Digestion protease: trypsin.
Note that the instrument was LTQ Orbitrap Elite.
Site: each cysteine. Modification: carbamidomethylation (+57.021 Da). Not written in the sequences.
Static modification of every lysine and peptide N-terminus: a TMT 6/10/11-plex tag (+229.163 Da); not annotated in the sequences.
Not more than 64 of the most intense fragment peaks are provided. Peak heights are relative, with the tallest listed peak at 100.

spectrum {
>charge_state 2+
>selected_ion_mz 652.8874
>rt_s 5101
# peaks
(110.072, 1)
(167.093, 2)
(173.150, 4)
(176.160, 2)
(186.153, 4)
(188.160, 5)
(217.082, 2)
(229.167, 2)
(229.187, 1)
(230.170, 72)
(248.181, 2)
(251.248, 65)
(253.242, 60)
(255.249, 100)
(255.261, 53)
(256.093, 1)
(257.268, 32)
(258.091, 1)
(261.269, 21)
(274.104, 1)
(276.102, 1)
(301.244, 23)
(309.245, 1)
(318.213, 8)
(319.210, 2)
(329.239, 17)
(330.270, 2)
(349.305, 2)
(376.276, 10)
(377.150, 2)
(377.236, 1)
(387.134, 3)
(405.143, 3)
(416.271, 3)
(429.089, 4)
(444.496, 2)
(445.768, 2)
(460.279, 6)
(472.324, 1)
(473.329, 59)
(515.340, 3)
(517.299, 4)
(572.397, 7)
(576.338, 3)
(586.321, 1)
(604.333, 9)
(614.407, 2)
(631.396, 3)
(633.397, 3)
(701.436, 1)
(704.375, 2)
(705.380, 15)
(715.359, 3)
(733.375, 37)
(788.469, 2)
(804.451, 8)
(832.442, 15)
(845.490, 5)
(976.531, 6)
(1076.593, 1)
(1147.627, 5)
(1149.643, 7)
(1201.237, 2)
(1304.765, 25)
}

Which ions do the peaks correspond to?
tag ion 230.170
internal GSE-H2O 256.093
internal MGS-H2O 258.091
internal GSE 274.104
internal MGS 276.102
a1 301.244
b1 329.239
y1 376.276
internal MGSE 405.143
b2 460.279
y2 473.329
b3 517.299
y3 572.397
a4 576.338
b4-H2O 586.321
b4 604.333
y4 701.436
a5 705.380
b5-H2O 715.359
b5 733.375
y5 788.469
a6 804.451
b6 832.442
y6 845.490
y7 976.531
precursor 1304.765

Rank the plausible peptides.
- VMGSEVPK, 0.99